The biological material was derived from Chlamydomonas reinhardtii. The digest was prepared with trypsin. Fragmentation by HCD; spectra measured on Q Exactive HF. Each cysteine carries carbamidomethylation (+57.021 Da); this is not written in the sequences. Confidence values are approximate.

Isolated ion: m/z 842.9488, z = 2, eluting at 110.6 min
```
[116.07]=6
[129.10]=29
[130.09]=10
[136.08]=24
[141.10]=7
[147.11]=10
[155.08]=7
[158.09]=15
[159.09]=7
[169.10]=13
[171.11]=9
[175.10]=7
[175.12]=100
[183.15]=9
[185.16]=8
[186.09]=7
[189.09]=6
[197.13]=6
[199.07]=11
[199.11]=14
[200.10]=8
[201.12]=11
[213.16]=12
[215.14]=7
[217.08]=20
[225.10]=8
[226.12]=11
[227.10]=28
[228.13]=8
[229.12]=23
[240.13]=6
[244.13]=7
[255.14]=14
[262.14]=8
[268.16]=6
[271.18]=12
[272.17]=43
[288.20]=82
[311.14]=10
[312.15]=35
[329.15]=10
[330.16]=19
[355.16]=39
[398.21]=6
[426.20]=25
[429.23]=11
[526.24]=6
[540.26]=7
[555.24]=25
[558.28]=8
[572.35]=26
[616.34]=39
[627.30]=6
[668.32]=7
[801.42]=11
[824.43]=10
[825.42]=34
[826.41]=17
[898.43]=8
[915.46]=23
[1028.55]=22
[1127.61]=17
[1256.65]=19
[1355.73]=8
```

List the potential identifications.
DTIVEVLNGGDATKPR (high)

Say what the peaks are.
158.09  y1-NH3
175.12  y1
189.09  a2
199.07  b2-H2O
217.08  b2
255.14  y2-NH3
272.17  y2
312.15  b3-H2O
330.16  b3
429.23  b4
540.26  b5-H2O
558.28  b5
572.35  y5
801.42  y8
898.43  y9-NH3
915.46  y9
1028.55  y10
1127.61  y11
1256.65  y12
1355.73  y13

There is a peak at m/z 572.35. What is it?
The signal at m/z 572.35 is annotated y5: the last 5 residues (ATKPR), charge 1+.

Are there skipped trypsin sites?
It has none.

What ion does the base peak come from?
That peak, m/z 175.12, is y1: the last residue (R), charge 1+.